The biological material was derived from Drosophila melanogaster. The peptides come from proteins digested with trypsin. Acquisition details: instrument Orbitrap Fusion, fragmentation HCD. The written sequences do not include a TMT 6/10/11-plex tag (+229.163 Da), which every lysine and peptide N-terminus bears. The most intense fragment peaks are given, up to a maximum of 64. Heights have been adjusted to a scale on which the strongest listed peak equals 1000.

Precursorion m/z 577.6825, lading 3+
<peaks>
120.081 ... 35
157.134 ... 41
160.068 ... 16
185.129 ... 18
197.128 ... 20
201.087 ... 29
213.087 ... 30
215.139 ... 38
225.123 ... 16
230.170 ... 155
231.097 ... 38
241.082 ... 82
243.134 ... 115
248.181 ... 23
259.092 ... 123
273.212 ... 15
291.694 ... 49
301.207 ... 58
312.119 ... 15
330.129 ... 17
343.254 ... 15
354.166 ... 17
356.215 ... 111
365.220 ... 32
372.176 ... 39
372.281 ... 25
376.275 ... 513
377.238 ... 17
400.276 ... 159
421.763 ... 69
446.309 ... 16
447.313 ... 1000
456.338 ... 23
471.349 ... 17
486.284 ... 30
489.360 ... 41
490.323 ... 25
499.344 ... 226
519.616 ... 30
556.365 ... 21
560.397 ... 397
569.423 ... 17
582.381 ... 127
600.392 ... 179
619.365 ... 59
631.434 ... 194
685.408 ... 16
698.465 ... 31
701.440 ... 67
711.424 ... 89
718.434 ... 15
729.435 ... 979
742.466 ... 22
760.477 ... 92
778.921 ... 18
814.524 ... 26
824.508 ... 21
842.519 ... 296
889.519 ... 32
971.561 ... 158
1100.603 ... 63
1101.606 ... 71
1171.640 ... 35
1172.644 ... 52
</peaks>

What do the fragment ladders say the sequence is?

Precursor: m/z 577.6825; charge: 3+; neutral mass: 1730.026 Da.

y ladder (C-terminus first), start = water + proton (19.018):
y1 376.275: +357.257 = K(+229.16)
y2 447.313: +71.038 = A
y3 560.397: +113.084 = L/I
y4 631.434: +71.037 = A
y5 760.477: +129.043 = E
y6 889.519: +129.042 = E
The whole peptide (MH+) lies 841.51 above the last y ion, matching a gap, not read here

Stepping through the b ions from the N-terminus, beginning from a proton (1.007):
b1 301.207: +300.200 = A with the terminal +229.16
b2 400.276: +99.069 = V
b3 499.344: +99.068 = V
b4 600.392: +101.048 = T
b5 729.435: +129.043 = E
b6 842.519: +113.084 = L/I
b7 971.561: +129.042 = E
b8 1100.603: +129.042 = E
b9 1171.640: +71.037 = A
Gap from the last b ion to MH+ - H2O: 541.38 = a gap, not read here

The peptide assignment is AVVTELEEAIAK, for which the calculated mass is 1730.023 Da. The masses do not tell L from I, so that choice is not read from the ladders.

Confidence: very high, 99%
Peaks accounted for: 376.275 y1 | 447.313 y2 | 560.397 y3 | 631.434 y4 | 760.477 y5 | 889.519 y6 | 301.207 b1 | 400.276 b2 | 499.344 b3 | 600.392 b4 | 729.435 b5 | 842.519 b6 | 971.561 b7 | 1100.603 b8 | 1171.640 b9 | 742.466 y5-H2O | 582.381 b4-H2O | 711.424 b5-H2O | 824.508 b6-H2O | 273.212 a1 | 372.281 a2 | 471.349 a3 | 701.440 a5 | 814.524 a6 | 157.134 int. AI-CO | 185.129 int. AI | 201.087 int. EA | 213.087 int. TE-H2O | 215.139 int. EL-CO | 225.123 int. EL-H2O | 231.097 int. TE | 241.082 int. EE-H2O | 243.134 int. EL | 259.092 int. EE | 312.119 int. EEA-H2O | 330.129 int. EEA | 354.166 int. ELE-H2O | 372.176 int. ELE | 230.170 tag ion | 1101.606 b8 13C